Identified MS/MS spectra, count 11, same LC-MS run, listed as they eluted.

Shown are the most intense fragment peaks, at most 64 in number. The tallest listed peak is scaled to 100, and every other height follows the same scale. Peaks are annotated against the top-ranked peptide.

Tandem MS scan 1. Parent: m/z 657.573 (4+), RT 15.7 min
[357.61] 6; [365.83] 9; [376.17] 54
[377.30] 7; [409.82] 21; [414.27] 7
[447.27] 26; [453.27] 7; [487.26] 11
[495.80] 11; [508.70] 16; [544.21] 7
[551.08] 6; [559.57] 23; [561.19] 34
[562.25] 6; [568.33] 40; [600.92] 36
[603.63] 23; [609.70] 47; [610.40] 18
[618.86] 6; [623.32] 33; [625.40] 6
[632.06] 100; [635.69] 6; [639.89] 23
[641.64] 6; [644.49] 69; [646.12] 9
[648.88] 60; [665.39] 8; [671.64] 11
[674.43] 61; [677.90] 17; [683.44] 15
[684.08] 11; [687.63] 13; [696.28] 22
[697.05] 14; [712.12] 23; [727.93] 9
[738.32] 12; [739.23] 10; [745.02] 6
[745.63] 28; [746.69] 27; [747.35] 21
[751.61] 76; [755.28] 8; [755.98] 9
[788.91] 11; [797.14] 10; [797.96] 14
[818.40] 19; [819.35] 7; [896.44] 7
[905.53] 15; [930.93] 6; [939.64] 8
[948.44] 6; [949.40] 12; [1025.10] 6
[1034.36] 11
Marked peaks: 376.17 [y1 +K(+229.16)] | 447.27 [y2 +A] | 561.19 [y3 +N] | 495.80 [y7++] | 632.06 [y10++ +GSQ] | 696.28 [y11++ +E] | 747.35 [b5] | 568.33 [b9++] | 618.86 [b10++ +T] | 683.44 [b11++ +E] | 755.28 [b13++ +GS] | 949.40 [b17++] | 544.21 [y3-NH3] | 609.70 [b10-H2O++] | 674.43 [b11-H2O++] | 409.82 [y5++ or b6++] | 818.40 [y5 or b6] | 1034.36 [b8 or b18++] | 377.30 [y1 M+1] | 562.25 [y3 M+1]
Suggested sequence: (+229.16)-EESTAASETTEGSQGDSK(+42.01)NAK(+229.16)
Reliability: 0.99
Other contenders: none close
Monoisotopic mass: 2626.2612 Da
Cleavages seen: 10 of 20

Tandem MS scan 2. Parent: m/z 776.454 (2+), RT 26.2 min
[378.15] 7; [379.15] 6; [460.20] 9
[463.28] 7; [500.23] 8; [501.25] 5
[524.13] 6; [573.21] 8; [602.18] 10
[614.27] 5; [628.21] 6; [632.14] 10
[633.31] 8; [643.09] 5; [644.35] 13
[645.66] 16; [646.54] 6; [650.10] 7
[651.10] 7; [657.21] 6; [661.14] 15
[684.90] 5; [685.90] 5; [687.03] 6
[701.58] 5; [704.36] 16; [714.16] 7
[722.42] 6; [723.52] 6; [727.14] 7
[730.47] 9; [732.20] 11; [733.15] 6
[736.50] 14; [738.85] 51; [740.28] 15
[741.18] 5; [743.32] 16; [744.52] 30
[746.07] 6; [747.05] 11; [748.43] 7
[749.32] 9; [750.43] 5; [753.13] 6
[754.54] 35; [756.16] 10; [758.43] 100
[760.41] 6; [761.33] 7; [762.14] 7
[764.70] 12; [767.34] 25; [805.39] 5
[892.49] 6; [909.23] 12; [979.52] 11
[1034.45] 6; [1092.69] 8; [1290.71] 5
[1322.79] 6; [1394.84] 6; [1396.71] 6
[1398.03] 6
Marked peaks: 463.28 [y2 +SK(+229.16)] | 704.36 [y4 +AK(+42.01)] | 805.39 [y5 +T] | 892.49 [y6 +S] | 979.52 [y7 +S] | 1092.69 [y8 +L] | 460.20 [b2 +(+229.16)-TE] | 573.21 [b3 +L] | 767.34 [prec-H2O++]
Suggested sequence: (+229.16)-TELSSTAK(+42.01)SK(+229.16)
Reliability: 0.90
Other contenders: none close
Monoisotopic mass: 1550.8921 Da
Cleavages seen: 6 of 9

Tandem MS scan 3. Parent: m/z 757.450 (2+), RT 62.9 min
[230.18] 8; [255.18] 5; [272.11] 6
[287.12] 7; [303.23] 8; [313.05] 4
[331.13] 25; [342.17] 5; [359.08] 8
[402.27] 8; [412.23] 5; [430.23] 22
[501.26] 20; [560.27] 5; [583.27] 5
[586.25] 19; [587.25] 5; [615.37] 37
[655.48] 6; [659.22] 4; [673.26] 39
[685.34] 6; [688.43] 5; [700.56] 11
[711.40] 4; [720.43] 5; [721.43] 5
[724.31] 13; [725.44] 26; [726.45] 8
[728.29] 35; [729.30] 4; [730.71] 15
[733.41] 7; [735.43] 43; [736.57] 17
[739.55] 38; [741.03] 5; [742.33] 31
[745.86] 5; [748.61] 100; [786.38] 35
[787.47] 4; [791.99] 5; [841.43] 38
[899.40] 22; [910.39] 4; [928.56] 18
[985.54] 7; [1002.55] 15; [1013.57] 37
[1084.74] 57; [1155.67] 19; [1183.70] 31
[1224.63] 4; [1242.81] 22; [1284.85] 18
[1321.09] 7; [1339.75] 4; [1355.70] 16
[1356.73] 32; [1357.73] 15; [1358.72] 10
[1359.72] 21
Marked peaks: 272.11 [y2 +PR] | 359.08 [y3 +S] | 586.25 [y5 +GK(+42.01)] | 673.26 [y6 +S] | 786.38 [y7 +L] | 899.40 [y8 +L] | 1013.57 [y9 +N] | 1084.74 [y10 +A] | 1183.70 [y11 +V] | 331.13 [b1 +(+229.16)-T] | 430.23 [b2 +V] | 501.26 [b3 +A] | 615.37 [b4 +N] | 728.29 [b5 +L] | 841.43 [b6 +L] | 928.56 [b7 +S] | 985.54 [b8 +G] | 1155.67 [b9 +K(+42.01)] | 1242.81 [b10 +S] | 1339.75 [b11 +P] | 255.18 [y2-NH3] | 342.17 [y3-NH3] | 583.27 [y11-H2O++] | 412.23 [b2-H2O] | 711.40 [b5-NH3] | 910.39 [b7-H2O] | 1224.63 [b10-H2O] | 303.23 [a1] | 402.27 [a2] | 748.61 [prec-H2O++] | 729.30 [b5 M+1] | 787.47 [y7 M+1]
Suggested sequence: (+229.16)-TVANLLSGK(+42.01)SPR
Reliability: 0.99
Other contenders: none close
Monoisotopic mass: 1512.8827 Da
Cleavages seen: 11 of 11

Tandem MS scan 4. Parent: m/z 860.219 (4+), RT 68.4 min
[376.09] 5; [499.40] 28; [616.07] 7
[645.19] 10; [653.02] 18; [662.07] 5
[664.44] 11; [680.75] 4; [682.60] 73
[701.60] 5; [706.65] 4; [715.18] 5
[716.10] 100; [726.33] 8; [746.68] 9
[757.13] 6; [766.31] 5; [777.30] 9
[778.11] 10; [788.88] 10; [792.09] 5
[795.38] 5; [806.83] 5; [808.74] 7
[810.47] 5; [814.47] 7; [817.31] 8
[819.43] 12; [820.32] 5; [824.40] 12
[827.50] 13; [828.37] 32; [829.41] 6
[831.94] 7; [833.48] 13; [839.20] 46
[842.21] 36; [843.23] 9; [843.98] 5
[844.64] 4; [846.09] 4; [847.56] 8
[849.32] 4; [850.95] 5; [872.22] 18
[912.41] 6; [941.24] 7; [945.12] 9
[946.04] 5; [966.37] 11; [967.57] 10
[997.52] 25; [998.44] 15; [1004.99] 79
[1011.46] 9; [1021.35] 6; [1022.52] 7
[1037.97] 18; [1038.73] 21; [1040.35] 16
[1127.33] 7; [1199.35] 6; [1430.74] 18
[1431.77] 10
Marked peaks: 376.09 [y1 +K(+229.16)] | 997.52 [y7] | 499.40 [y7++] | 682.60 [y11++] | 746.68 [y12++ +Q] | 810.47 [y13++ +Q] | 1004.99 [y17++] | 1040.35 [y18++ +A] | 966.37 [b10] | 1430.74 [b15] | 1037.97 [b21++] | 824.40 [a8] | 716.10 [y4 or b15++] | 998.44 [y7 M+1] | 1431.77 [b15 M+1]
Suggested sequence: (+229.16)-GPPGGAGEGGPPAQAPPPPQQPPTAPPSGLK(+42.01)K(+229.16)
Reliability: 0.90
Other contenders: none close
Monoisotopic mass: 3436.8509 Da
Cleavages seen: 8 of 31

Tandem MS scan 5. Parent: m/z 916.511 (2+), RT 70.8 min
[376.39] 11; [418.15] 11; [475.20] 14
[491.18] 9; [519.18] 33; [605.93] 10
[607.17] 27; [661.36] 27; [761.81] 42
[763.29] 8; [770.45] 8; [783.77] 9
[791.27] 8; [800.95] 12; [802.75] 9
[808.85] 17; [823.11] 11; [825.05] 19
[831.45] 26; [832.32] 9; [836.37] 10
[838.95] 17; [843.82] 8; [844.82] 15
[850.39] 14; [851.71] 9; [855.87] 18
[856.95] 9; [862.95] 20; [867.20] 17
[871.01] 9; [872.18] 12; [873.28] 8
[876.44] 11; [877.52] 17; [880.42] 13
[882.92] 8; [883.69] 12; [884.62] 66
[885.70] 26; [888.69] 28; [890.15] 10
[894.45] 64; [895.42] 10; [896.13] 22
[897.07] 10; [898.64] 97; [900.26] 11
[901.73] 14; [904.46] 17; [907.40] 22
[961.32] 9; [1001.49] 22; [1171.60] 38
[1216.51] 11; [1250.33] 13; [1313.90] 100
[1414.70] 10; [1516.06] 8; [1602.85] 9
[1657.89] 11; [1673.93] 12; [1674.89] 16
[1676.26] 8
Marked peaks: 661.36 [y5] | 1216.51 [y11] | 1313.90 [y12 +P] | 1414.70 [y13 +T] | 418.15 [b2 +(+229.16)-ST] | 519.18 [b3 +T] | 1171.60 [b10] | 1657.89 [b14] | 491.18 [a3] | 831.45 [y6 or b7] | 1001.49 [b9 or y8] | 907.40 [prec-H2O++]
Suggested sequence: (+229.16)-STTPGGTGIK(+42.01)PFLER
Reliability: 0.99
Other contenders: none close
Monoisotopic mass: 1831.0043 Da
Cleavages seen: 5 of 14

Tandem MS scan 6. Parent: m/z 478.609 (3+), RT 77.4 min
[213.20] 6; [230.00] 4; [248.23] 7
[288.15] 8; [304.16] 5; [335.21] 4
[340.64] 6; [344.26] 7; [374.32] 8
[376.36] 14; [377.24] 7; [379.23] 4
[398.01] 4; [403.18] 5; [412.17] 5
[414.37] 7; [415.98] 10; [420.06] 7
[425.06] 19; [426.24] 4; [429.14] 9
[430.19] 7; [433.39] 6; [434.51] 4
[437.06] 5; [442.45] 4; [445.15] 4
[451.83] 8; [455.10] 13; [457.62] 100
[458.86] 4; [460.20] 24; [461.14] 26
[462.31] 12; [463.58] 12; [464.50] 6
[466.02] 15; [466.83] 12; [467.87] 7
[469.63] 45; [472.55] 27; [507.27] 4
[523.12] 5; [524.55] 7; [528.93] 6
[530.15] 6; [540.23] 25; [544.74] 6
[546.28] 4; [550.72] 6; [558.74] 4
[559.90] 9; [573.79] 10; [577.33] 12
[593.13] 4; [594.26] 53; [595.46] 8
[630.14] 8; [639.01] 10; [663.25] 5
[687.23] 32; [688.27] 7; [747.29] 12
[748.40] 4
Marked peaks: 288.15 [y2 +LR] | 425.06 [y3 +H] | 540.23 [y4 +D] | 687.23 [y5 +F] | 344.26 [y5++] | 429.14 [y6++ +K(+42.01)] | 546.28 [y8++ +SF] | 577.33 [b3 +(+229.16)-ISF] | 747.29 [b4 +K(+42.01)] | 374.32 [b4++] | 573.79 [b7++ +FDH] | 630.14 [b8++ +L] | 472.55 [prec-H2O+++] | 426.24 [y3 M+1] | 688.27 [y5 M+1] | 748.40 [b4 M+1]
Suggested sequence: (+229.16)-ISFK(+42.01)FDHLR
Reliability: 0.99
Other contenders: none close
Monoisotopic mass: 1432.8030 Da
Cleavages seen: 7 of 8

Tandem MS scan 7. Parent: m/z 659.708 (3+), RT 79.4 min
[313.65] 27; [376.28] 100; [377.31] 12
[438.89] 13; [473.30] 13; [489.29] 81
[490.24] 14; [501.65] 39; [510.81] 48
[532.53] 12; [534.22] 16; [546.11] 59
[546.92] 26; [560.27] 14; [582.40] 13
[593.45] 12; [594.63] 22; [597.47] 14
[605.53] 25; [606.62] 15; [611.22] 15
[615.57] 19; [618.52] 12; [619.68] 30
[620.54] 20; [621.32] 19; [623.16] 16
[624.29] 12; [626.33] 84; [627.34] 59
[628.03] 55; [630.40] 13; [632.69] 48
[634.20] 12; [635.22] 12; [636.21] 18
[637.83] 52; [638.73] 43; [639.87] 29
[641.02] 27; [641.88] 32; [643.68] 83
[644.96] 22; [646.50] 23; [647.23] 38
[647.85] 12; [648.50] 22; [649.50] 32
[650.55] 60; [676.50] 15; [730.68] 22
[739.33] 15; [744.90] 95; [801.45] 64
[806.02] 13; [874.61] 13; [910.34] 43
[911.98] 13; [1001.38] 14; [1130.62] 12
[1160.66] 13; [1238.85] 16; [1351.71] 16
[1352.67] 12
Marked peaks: 376.28 [y1 +K(+229.16)] | 489.29 [y2 +I] | 626.33 [y3 +H] | 313.65 [y3++] | 739.33 [y4 +L] | 806.02 [y12++] | 438.89 [b5++] | 510.81 [b7++ +SG] | 546.11 [b8++ +A] | 619.68 [b9++ +F] | 1351.71 [b10 +L] | 676.50 [b10++] | 744.90 [b11++ +H] | 801.45 [b12++ +I] | 473.30 [b6-H2O++] | 630.40 [a3] | 377.31 [y1 M+1] | 490.24 [y2 M+1] | 1352.67 [b10 M+1]
Suggested sequence: (+229.16)-HYQFASGAFLHIK(+229.16)
Reliability: 0.99
Other contenders: none close
Monoisotopic mass: 1976.1038 Da
Cleavages seen: 8 of 12

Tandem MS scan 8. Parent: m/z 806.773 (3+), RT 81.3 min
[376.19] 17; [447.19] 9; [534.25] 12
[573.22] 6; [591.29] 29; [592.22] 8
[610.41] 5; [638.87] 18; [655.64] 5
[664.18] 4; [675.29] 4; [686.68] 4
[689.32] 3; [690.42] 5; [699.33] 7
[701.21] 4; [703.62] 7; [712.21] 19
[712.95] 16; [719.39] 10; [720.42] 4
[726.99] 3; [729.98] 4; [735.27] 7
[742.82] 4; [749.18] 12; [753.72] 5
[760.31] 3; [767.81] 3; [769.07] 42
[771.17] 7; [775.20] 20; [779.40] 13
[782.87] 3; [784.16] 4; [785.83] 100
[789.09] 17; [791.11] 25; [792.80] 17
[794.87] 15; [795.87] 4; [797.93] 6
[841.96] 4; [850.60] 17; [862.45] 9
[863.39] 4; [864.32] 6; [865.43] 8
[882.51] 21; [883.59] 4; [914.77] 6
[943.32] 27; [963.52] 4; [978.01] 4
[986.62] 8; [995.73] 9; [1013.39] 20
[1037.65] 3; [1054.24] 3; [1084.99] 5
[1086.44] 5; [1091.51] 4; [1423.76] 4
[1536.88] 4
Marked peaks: 376.19 [y1 +K(+229.16)] | 447.19 [y2 +A] | 534.25 [y3 +S] | 591.29 [y4 +G] | 719.39 [y5 +Q] | 882.51 [y6 +Y] | 779.40 [y12++] | 862.45 [b5] | 963.52 [b6 +T] | 1091.51 [b7 +Q] | 610.41 [b8++ +Q] | 638.87 [b9++ +G] | 1423.76 [b10 +F] | 712.21 [b10++] | 1536.88 [b11 +I] | 769.07 [b11++] | 850.60 [b12++ +Y] | 943.32 [b14++ +QG] | 986.62 [b15++ +S] | 573.22 [y4-H2O] | 864.32 [y6-H2O] | 865.43 [y6-NH3] | 592.22 [y4 M+1] | 720.42 [y5 M+1] | 863.39 [b5 M+1] | 883.59 [y6 M+1]
Suggested sequence: (+229.16)-QEYVLTQQGFIYQGSAK(+229.16)
Reliability: 0.99
Other contenders: none close
Monoisotopic mass: 2417.2997 Da
Cleavages seen: 12 of 16

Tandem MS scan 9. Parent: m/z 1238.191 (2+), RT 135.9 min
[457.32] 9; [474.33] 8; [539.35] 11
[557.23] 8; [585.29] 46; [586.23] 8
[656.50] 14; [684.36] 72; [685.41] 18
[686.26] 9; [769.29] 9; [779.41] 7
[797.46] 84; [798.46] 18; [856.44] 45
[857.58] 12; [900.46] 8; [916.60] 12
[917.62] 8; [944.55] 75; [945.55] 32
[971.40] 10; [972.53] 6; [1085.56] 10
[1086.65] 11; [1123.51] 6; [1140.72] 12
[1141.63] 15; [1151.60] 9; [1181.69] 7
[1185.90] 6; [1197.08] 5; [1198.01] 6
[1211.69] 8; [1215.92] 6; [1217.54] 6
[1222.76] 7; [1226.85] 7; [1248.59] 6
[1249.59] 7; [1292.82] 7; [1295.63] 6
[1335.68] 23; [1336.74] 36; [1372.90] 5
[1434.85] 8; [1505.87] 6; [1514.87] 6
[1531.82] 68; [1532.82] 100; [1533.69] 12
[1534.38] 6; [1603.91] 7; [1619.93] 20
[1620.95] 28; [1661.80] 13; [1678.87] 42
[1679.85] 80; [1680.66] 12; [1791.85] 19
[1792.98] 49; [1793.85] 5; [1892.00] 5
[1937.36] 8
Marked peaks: 539.35 [y2 +YK(+229.16)] | 856.44 [y4 +K(+42.01)F] | 971.40 [y5 +D] | 1085.56 [y6 +N] | 1248.59 [y7 +Y] | 1335.68 [y8 +S] | 1434.85 [y9 +V] | 1531.82 [y10 +P] | 1678.87 [y11 +F] | 1791.85 [y12 +I] | 457.32 [b2 +(+229.16)-LN] | 585.29 [b3 +Q] | 684.36 [b4 +V] | 797.46 [b5 +I] | 944.55 [b6 +F] | 1140.72 [b8 +PV] | 1619.93 [b12] | 1514.87 [y10-NH3] | 1661.80 [y11-NH3] | 779.41 [b5-H2O] | 1123.51 [b8-NH3] | 1372.90 [b10-H2O] | 557.23 [a3] | 656.50 [a4] | 916.60 [a6] | 586.23 [b3 M+1] | 685.41 [b4 M+1] | 798.46 [b5 M+1] | 857.58 [y4 M+1] | 945.55 [b6 M+1] | 972.53 [y5 M+1]
Suggested sequence: (+229.16)-LNQVIFPVSYNDK(+42.01)FYK(+229.16)
Reliability: 0.99
Other contenders: none close
Monoisotopic mass: 2474.3615 Da
Cleavages seen: 12 of 15

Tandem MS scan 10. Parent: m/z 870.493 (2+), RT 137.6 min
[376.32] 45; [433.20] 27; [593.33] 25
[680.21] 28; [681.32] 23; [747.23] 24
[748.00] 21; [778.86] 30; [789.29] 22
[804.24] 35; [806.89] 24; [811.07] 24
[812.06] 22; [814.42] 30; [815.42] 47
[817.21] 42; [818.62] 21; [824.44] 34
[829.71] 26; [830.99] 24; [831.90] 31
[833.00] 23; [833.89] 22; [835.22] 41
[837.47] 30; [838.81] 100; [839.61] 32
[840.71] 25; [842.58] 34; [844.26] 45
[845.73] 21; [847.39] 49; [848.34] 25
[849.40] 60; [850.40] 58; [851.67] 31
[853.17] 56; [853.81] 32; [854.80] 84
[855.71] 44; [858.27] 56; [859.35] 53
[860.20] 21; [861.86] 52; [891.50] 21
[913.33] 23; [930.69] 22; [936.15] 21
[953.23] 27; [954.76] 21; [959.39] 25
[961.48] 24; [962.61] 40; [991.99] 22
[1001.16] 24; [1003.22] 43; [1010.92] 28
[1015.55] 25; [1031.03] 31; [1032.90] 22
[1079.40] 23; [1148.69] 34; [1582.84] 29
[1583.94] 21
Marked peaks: 376.32 [y1 +K(+229.16)] | 814.42 [y5] | 961.48 [y6 +F] | 593.33 [b3 +(+229.16)-TVY] | 680.21 [b4 +S] | 861.86 [prec-H2O++]
Suggested sequence: (+229.16)-TVYSVFGFSFK(+229.16)
Reliability: 0.90
Other contenders: none close
Monoisotopic mass: 1738.9700 Da
Cleavages seen: 5 of 10

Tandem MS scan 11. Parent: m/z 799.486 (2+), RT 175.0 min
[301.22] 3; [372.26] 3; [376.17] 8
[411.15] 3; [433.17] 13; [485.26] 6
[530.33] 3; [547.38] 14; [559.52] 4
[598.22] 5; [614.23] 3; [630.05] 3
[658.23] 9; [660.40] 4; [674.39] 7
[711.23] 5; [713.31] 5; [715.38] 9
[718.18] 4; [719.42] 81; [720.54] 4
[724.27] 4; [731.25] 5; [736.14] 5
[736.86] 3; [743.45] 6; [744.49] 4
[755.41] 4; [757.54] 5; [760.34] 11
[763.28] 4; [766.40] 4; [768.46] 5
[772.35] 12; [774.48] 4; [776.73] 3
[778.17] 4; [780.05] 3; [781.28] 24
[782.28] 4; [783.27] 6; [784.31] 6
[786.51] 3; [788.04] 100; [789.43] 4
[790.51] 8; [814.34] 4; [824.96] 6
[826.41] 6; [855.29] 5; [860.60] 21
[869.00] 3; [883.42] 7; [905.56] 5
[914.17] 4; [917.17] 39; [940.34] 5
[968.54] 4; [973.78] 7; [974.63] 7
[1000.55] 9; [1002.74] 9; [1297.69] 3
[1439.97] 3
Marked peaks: 743.45 [y7] | 814.34 [y8 +A] | 1000.55 [y9 +W] | 1297.69 [y12 +ALL] | 301.22 [b1 +(+229.16)-A] | 372.26 [b2 +A] | 485.26 [b3 +L] | 968.54 [b7] | 766.40 [b5-H2O] | 790.51 [prec-H2O++]
Suggested sequence: (+229.16)-AALLWALAAALER
Reliability: 0.90
Other contenders: none close
Monoisotopic mass: 1596.9555 Da
Cleavages seen: 7 of 12

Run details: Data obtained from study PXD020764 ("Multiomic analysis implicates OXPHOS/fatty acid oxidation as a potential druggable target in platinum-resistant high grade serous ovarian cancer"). Material from Homo sapiens was analysed. Cell lysates digested, acetyl-lysine peptides enriched with an antibody, TMT-10plex labelled with a pooled bridge channel, analysed by LC-MS/MS on an Orbitrap Fusion. Proteins were subjected to digestion with trypsin. The instrument in this experiment was Orbitrap Fusion; ions were fragmented by CID. MS2 resolution: low (0.5 m/z tolerance).